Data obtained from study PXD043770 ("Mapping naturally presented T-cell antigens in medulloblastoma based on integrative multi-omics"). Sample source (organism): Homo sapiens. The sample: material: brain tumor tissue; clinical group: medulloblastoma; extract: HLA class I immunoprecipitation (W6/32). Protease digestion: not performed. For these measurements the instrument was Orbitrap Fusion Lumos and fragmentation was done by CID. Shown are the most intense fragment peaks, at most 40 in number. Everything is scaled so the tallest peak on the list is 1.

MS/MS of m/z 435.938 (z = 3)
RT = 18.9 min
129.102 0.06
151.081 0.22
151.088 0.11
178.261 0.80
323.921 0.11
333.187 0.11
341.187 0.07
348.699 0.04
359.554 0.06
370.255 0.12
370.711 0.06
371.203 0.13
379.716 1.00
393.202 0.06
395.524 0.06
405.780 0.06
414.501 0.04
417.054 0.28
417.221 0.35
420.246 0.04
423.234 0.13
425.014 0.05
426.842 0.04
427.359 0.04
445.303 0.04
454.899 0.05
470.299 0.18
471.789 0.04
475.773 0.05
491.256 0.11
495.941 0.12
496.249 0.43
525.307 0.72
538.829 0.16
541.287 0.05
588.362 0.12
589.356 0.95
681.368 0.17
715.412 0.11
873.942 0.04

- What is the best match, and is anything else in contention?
  KKVGIVGKYGTR, 99%

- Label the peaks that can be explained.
  333.187 (y3 +GTR), 496.249 (y4 +Y), 681.368 (y6 +GK), 341.187 (y6++), 475.773 (y9++ +GIV), 525.307 (y10++ +V), 589.356 (y11++ +K), 129.102 (b2++ +KK), 405.780 (b8++)